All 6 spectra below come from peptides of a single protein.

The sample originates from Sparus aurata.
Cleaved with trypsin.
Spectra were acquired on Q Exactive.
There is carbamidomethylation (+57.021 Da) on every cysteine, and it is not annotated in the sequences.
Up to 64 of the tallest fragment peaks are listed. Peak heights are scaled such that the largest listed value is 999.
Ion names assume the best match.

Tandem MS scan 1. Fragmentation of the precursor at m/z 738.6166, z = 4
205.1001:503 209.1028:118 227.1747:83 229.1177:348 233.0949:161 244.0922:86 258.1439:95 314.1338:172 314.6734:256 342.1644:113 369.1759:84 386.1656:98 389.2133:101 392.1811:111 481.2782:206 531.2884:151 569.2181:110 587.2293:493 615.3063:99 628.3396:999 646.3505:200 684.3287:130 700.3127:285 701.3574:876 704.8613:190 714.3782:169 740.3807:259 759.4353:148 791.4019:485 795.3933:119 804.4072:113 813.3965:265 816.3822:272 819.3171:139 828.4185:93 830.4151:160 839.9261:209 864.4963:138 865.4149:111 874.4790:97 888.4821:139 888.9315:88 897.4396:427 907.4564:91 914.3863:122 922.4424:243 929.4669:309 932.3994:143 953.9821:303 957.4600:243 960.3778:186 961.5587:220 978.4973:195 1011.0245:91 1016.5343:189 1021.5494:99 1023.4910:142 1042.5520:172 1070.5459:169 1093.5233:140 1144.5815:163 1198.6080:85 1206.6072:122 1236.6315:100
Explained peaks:
y3 +NQK: 389.2133
y6 +PTN: 701.3574
y7 +D: 816.3822
y8 +I: 929.4669
y9 +I: 1042.5520
y11 +GH: 1236.6315
y13^2 +AT: 704.8613
y14^2 +A: 740.3807
y15^2 +Q: 804.4072
y16^2 +A: 839.9261
y17^2 +D: 897.4396
y18^2 +L: 953.9821
b2 +TM: 233.0949
b8: 819.3171
b9 +L: 932.3994
y2-NH3: 258.1439
y6-NH3: 684.3287
y17-NH3^2: 888.9315
b9-H2O: 914.3863
a2: 205.1001
internal-PTD: 314.1338
internal-DAQA: 386.1656
internal-PTDSAD: 587.2293
ID: TMPTDSADLLLDAQAATGHIIDPTNNQK
Reliability: 99%

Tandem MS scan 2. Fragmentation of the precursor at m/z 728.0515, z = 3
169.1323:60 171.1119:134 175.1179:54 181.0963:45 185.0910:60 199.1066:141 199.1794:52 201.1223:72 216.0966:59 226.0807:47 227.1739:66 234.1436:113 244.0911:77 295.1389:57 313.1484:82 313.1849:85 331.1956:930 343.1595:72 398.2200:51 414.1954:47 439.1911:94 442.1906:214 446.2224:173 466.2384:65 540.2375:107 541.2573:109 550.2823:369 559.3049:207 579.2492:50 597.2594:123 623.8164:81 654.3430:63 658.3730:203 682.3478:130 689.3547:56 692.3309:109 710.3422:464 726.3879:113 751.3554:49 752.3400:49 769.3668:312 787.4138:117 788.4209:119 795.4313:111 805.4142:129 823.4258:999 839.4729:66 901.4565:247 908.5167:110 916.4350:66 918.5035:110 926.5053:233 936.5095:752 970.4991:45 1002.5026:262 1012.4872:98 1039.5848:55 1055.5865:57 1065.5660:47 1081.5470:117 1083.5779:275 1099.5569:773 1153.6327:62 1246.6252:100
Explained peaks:
y2 +SK: 234.1436
y3 +P: 331.1956
y4 +D: 446.2224
y5 +L: 559.3049
y6 +V: 658.3730
y7 +E: 787.4138
y8 +N: 901.4565
y9 +T: 1002.5026
y10 +P: 1099.5569
y10^2: 550.2823
y11 +F: 1246.6252
y11^2: 623.8164
b4: 439.1911
b5 +T: 540.2375
b6 +G: 597.2594
b7 +L: 710.3422
b8 +L: 823.4258
b9 +L: 936.5095
b10 +F: 1083.5779
y3-H2O: 313.1849
y10-H2O: 1081.5470
b6-H2O: 579.2492
b7-H2O: 692.3309
b8-H2O: 805.4142
b9-H2O: 918.5035
b10-H2O: 1065.5660
b13-H2O^2: 689.3547
a7: 682.3478
a8: 795.4313
a9: 908.5167
a10: 1055.5865
internal-GL: 171.1119
internal-PT-H2O: 181.0963
internal-PS: 185.0910
internal-PT: 199.1066
internal-LL-CO: 199.1794
internal-TN: 216.0966
internal-NE-H2O: 226.0807
internal-LL: 227.1739
internal-NE: 244.0911
internal-PTN-H2O: 295.1389
internal-PTN: 313.1484
internal-NEV: 343.1595
internal-PTNE: 442.1906
internal-PTNEV: 541.2573
internal-PTNEVL: 654.3430
y7+i: 788.4209
ID: TEAHTGLLLFPTNEVLDPSK
Reliability: 99%

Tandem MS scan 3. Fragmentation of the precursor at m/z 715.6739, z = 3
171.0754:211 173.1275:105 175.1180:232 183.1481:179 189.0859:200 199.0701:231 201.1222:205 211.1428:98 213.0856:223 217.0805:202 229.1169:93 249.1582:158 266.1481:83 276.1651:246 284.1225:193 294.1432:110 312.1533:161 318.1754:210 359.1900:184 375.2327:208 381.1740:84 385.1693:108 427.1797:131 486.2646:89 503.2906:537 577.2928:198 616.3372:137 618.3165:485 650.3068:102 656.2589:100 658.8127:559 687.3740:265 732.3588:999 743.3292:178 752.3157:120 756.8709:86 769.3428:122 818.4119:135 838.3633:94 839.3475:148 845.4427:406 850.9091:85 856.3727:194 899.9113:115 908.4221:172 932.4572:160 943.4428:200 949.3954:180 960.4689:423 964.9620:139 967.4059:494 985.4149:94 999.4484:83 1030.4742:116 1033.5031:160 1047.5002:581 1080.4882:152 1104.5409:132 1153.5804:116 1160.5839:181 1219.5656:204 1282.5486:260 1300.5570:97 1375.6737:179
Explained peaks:
y1 +R: 175.1180
y2 +T: 276.1651
y3 +V: 375.2327
y4 +Q: 503.2906
y5 +D: 618.3165
y6 +N: 732.3588
y7 +L: 845.4427
y8 +D: 960.4689
y9 +S: 1047.5002
y10 +L: 1160.5839
y12 +SQ: 1375.6737
y13^2 +H: 756.8709
y15^2 +ST: 850.9091
y16^2 +D: 908.4221
y17^2 +L: 964.9620
b2 +ES: 217.0805
b9: 985.4149
b12 +LSD: 1300.5570
y4-NH3: 486.2646
y8-NH3: 943.4428
y9-NH3: 1030.4742
y16-NH3^2: 899.9113
b2-H2O: 199.0701
b3-H2O: 312.1533
b4-H2O: 427.1797
b7-H2O: 752.3157
b8-H2O: 839.3475
b9-H2O: 967.4059
b10-H2O: 1080.4882
b12-H2O: 1282.5486
a2: 189.0859
internal-SL-CO: 173.1275
internal-SL: 201.1222
internal-LD: 229.1169
ID: ESLDSTHSQLSDLNDQVTR
Reliability: 99%
Likely co-fragmented peptide: IPDATNMAANIGNK (2+), giving b2 211.1428, y3 318.1754, y6 616.3372, y7 687.3740, y8 818.4119, y9 932.4572, b10 999.4484, y10 1033.5031, y11 1104.5409, y12 1219.5656

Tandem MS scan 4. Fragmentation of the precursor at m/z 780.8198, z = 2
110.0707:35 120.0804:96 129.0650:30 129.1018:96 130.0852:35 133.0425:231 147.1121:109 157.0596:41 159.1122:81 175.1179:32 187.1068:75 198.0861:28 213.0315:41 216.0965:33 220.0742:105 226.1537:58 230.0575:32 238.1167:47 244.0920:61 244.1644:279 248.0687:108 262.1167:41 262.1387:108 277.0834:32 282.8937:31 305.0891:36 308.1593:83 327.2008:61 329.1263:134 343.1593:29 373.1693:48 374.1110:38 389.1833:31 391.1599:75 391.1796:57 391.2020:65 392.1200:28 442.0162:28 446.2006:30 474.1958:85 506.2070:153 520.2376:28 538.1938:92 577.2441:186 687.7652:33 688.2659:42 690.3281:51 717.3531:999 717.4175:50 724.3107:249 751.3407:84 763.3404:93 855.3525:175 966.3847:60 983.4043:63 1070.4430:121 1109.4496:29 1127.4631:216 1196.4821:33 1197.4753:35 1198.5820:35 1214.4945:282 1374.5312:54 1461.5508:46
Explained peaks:
y1 +K: 147.1121
y2 +D: 262.1387
y3 +E: 391.1796
y4 +D: 506.2070
y5 +A: 577.2441
y6 +F: 724.3107
y7 +M: 855.3525
y8 +Q: 983.4043
y9 +S: 1070.4430
y10 +G: 1127.4631
y11 +S: 1214.4945
y12 +C: 1374.5312
y12^2: 687.7652
y13 +S: 1461.5508
b2 +VS: 187.1068
y1-H2O: 129.1018
y1-NH3: 130.0852
y3-H2O: 373.1693
y10-H2O: 1109.4496
y11-H2O: 1196.4821
y11-NH3: 1197.4753
b3-H2O: 329.1263
b7-H2O: 688.2659
b9-H2O: 966.3847
a2: 159.1122
internal-SQ-H2O: 198.0861
internal-SQ: 216.0965
internal-SC-CO: 220.0742
internal-SC-H2O: 230.0575
internal-SC: 248.0687
internal-CSG: 305.0891
internal-SCSG: 392.1200
immonium F: 120.0804
immonium C(cam): 133.0425
ID: VSCSGSQMFADEDK
Reliability: 99%

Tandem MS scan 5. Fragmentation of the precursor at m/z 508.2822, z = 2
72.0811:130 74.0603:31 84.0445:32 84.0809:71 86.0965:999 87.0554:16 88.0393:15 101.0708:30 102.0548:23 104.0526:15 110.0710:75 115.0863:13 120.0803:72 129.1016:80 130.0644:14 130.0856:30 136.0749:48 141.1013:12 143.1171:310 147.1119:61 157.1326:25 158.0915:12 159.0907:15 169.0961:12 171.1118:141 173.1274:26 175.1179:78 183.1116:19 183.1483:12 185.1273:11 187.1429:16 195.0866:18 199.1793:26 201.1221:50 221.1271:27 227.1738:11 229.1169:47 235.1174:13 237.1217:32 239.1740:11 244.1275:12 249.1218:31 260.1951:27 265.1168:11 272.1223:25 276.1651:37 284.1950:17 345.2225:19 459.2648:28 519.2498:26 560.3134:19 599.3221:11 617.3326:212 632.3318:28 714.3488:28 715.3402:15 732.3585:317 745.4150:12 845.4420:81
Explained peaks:
y1 +R: 175.1179
y3 +GL: 345.2225
y4 +N: 459.2648
y5 +T: 560.3134
y6 +G: 617.3326
y7 +D: 732.3585
y8 +I: 845.4420
b2 +GL: 171.1118
b3 +I: 284.1950
y1-NH3: 158.0915
y6-H2O: 599.3221
y7-H2O: 714.3488
a2: 143.1171
internal-LI-CO: 199.1793
internal-ID-CO: 201.1221
internal-LI: 227.1738
internal-ID: 229.1169
immonium T: 74.0603
immonium L/I: 86.0965
immonium N: 87.0554
immonium D: 88.0393
ID: GLIDGTNGLR
Reliability: 99%

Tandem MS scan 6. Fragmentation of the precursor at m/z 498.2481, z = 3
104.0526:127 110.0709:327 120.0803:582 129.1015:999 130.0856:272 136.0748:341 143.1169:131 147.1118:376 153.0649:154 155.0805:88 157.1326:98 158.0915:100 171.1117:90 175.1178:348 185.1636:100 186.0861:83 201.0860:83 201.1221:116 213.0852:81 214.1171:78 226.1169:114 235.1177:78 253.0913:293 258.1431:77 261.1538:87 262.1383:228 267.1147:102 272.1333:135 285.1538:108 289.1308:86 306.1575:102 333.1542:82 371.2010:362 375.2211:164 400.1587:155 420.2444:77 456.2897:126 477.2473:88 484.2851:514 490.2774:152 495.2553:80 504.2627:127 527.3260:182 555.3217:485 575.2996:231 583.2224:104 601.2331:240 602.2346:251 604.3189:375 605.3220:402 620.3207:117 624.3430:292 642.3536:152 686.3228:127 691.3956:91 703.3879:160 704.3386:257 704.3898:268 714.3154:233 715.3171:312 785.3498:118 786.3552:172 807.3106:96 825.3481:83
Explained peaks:
y1 +K: 147.1118
y2 +D: 262.1383
y3 +L: 375.2211
y4 +E: 504.2627
y5 +A: 575.2996
y6 +E: 704.3386
b2 +RD: 272.1333
b3 +V: 371.2010
b4 +L: 484.2851
b5 +A: 555.3217
b6 +S: 642.3536
y1-H2O: 129.1015
y1-NH3: 130.0856
b6-H2O: 624.3430
a4: 456.2897
a5: 527.3260
immonium M: 104.0526
ID: RDVLASM[+15.9949]EAELDK
Reliability: 99%

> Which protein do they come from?
Desmoplakin b (LOC115591463, A0A671W225).